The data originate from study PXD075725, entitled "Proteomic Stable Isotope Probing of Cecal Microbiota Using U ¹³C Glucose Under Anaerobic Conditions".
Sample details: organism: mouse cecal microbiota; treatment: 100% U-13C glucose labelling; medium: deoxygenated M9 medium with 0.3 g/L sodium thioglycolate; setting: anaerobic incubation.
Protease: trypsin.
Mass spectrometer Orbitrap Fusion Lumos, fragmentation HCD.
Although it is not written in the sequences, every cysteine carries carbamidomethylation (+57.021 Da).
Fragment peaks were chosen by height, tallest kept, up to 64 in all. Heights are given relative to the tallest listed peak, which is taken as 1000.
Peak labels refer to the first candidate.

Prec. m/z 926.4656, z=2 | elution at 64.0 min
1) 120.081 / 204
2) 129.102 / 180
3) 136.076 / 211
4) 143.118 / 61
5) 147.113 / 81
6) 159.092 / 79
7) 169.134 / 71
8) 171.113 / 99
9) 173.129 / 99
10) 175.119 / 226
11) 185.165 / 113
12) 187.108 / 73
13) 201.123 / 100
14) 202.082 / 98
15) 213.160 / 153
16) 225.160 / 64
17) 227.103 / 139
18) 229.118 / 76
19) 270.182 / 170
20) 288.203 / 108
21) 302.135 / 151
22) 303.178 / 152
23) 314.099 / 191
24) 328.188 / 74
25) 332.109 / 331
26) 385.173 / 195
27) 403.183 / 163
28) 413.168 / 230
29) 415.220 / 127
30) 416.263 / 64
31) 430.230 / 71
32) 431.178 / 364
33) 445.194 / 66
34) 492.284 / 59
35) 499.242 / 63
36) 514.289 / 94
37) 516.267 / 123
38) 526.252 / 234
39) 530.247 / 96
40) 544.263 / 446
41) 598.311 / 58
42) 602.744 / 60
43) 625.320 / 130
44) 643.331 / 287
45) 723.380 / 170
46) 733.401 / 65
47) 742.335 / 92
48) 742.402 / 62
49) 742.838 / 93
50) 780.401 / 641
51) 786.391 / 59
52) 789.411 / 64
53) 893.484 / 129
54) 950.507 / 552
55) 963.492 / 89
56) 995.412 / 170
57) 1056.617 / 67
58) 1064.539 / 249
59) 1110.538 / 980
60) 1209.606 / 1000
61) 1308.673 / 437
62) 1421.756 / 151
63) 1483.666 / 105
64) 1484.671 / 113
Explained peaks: 136.076 Imm-Y; 143.118 int. GI-CO; 171.113 int. GI; 175.119 y1+; 185.165 int. VL-CO; 202.082 int. GGS; 213.160 int. VL; 302.135 int. SDV; 303.178 y3+; 314.099 b3-H2O+; 328.188 int. DVL; 332.109 b3+; 403.183 a4+; 413.168 b4-H2O+; 415.220 int. SDVL; 416.263 y4+; 431.178 b4+; 516.267 a5+; 526.252 b5-H2O+; 544.263 b5+; 625.320 b6-H2O+; 643.331 b6+; 723.380 y7+; 742.402 b7+; 780.401 y8+; 893.484 y9+; 950.507 y10+; 1110.538 y11+; 1209.606 y12+; 1308.673 y13+; 1421.756 y14+
Possible peptides:
* ESDVLVVCGIGGSYLGAR 0.99
Calculated monoisotopic mass: 1850.9196 Da
Bond coverage: 12 of 17
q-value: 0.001
Precursor neutral mass: 1850.917 Da
Termini: one end was not made by the enzyme
Residues whose order the peaks leave open: E1-D3, G12-Y14, G16-A17